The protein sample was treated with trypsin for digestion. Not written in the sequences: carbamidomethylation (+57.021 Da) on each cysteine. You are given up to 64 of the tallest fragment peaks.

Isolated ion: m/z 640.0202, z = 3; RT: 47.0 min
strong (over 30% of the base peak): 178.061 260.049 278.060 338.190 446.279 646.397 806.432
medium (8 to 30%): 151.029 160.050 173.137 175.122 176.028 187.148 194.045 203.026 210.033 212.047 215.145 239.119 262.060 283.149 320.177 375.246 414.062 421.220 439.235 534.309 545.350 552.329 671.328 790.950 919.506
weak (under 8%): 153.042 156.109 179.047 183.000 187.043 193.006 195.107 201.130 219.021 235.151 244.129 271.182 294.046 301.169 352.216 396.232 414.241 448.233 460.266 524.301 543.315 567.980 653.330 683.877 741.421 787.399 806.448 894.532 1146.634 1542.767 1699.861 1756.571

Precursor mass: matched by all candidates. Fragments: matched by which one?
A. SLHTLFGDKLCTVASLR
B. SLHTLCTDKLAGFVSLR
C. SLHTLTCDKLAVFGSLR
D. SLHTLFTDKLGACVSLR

SLHTLFGDKLCTVASLR (A).

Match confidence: 99%
Labelled peaks: 175.122 = y1 +R; 375.246 = y3 +SL; 446.279 = y4 +A; 545.350 = y5 +V; 646.397 = y6 +T; 806.432 = y7 +C; 919.506 = y8 +L; 460.266 = y8++; 524.301 = y9++ +K; 683.877 = y12++ +FGD; 790.950 = y14++ +TL; 201.130 = b2 +SL; 338.190 = b3 +H; 439.235 = b4 +T; 552.329 = b5 +L; 271.182 = y2-NH3; 1699.861 = y15-H2O; 320.177 = b3-H2O; 421.220 = b4-H2O; 534.309 = b5-H2O; 173.137 = a2; 414.241 = internal GDKL; 448.233 = internal FGDK